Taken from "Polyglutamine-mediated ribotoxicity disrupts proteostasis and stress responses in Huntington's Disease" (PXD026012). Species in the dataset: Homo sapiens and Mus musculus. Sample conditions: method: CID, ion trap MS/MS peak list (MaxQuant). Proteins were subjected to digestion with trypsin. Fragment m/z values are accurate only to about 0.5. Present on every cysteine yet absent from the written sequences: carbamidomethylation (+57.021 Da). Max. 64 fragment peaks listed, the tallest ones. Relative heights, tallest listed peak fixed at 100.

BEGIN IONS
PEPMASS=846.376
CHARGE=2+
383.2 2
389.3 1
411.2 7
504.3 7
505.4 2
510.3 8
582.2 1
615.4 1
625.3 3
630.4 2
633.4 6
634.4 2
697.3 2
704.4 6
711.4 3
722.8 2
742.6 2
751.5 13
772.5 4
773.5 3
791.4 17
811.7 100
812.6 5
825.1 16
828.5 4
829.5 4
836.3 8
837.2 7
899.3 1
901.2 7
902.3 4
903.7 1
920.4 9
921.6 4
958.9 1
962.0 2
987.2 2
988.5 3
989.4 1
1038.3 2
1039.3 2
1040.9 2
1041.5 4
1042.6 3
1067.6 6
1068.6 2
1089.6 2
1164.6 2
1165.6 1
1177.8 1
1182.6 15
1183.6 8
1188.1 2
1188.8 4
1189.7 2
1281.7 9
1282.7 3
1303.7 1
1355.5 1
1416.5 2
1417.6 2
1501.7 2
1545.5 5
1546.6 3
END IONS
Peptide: M(+15.99)QGDGYCLKLTDM(+15.99)K - 99%
Chemical formula: C69H114N18O25S3
Calculated monoisotopic mass: 1690.7365 Da
Matched intensity: 17%
Cleavages seen: 4 of 13
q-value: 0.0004
Neutral mass: 1690.737 Da
Residues the ladder does not order: M1-C7, K9-L10, T11-M13
Peaks accounted for: y4 (510.3), y6 +KL (751.5), b7 (828.5), b10 +LKL (1182.6), b13 +TDM(+15.99) (1545.5), a9 (1041.5), b10 isotope (1183.6), b13 isotope (1546.6)